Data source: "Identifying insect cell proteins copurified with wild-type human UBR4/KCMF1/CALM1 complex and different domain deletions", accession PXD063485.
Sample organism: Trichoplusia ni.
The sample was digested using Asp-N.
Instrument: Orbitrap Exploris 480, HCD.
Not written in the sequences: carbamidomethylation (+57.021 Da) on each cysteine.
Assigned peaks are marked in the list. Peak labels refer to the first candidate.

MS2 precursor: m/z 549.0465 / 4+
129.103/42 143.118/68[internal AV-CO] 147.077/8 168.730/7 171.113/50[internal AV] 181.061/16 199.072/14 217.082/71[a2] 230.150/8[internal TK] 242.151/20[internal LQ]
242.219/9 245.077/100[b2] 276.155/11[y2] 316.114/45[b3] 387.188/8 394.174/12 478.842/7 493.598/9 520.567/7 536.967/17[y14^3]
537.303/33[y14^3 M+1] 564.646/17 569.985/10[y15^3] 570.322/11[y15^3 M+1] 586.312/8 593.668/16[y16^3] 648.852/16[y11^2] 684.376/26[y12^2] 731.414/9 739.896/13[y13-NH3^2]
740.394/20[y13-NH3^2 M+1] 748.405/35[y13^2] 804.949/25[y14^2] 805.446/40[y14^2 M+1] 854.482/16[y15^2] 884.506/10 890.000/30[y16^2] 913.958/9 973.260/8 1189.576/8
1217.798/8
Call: DEAVAVLQAHQAKQQATKKE
Chance of being right: 90%
Modified residues: none
Theoretical neutral mass: 2192.1549 Da
Explained intensity: 76%
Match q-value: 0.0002
Measured neutral mass: 2192.157 Da
Order not shown by the fragments: D1-E2, H10-K18, K19-E20